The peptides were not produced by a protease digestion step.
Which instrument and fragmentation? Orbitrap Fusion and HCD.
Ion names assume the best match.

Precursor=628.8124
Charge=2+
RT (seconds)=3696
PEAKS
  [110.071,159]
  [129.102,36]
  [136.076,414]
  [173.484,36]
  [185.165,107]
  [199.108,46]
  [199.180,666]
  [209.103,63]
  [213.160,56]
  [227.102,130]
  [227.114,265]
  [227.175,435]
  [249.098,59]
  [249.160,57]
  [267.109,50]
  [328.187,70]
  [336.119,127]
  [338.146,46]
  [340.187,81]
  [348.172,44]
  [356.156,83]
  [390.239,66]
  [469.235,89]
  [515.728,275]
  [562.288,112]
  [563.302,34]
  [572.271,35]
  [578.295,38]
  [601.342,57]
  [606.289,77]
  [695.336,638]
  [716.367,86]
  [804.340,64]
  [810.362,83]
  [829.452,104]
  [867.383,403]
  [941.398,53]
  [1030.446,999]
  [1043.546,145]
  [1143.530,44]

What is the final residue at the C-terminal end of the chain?
A, alanine.

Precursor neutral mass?
1255.610 Da = 2 × (m/z − 1.00728).

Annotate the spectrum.
y(2) +HA (227.114), y(3) +E (356.156), y(4) +L (469.235), y(6) +PE (695.336), y(6)^2 (348.172), y(7) +D (810.362), y(8) +G (867.383), y(9) +Y (1030.446), y(9)^2 (515.728), y(10) +L (1143.530), y(10)^2 (572.271), b(2) +LL (227.175), b(3) +Y (390.239), b(5) +GD (562.288), y(2)-18 (209.103), y(3)-18 (338.146), a(2) (199.180), internal-PE-28 (199.108), internal-PE (227.102), internal-EH-18 (249.098), internal-EH (267.109), internal-YGD (336.119), internal-PEL (340.187), internal-PELEH (606.289), imm. H (110.071), imm. Y (136.076)

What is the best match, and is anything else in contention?
LLYGDPELEHA
Estimated confidence: 99%
Apparently also in the isolation window: IVDVIDQNRAL [z=2] - b(2) (213.160), b(3) (328.187), y(5) (601.342), y(6) (716.367), y(7) (829.452), y(9) (1043.546)